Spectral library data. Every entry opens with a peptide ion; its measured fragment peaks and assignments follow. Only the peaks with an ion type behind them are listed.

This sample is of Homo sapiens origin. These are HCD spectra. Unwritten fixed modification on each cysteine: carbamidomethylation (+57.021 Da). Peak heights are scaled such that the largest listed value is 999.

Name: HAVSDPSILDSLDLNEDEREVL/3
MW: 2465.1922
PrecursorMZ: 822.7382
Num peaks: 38
102.055 192 imm. E
110.072 263 imm. H
132.102 156 y1
173.128 129 int(SI-CO)
201.123 319 int(SI)
203.066 103 int(SD)
209.103 378 b2
229.118 328 int(LD)
231.170 104 y2
244.093 100 int(NE)
290.162 112 b3-H2O
298.140 320 int(LDS-H2O)
308.172 195 b3
316.150 263 int(LDS)
338.656 114 b7-H2O^2
404.204 249 b8^2
431.177 125 int(DSLD)
460.745 207 b9^2
510.230 786 b5
516.313 150 y4
561.775 123 b11^2
645.356 274 y5
676.304 583 b7-H2O
694.314 574 b7
760.385 175 y6
789.389 263 b15^2
807.400 999 b8
889.426 197 y7
920.485 240 b9
1003.469 434 y8
1035.511 239 b10
1104.530 369 b11-H2O
1116.551 216 y9
1118.519 284 b20^2
1122.543 169 b11
1231.581 407 y10
1350.658 150 b13
1546.724 118 y13
Confidence: 0.99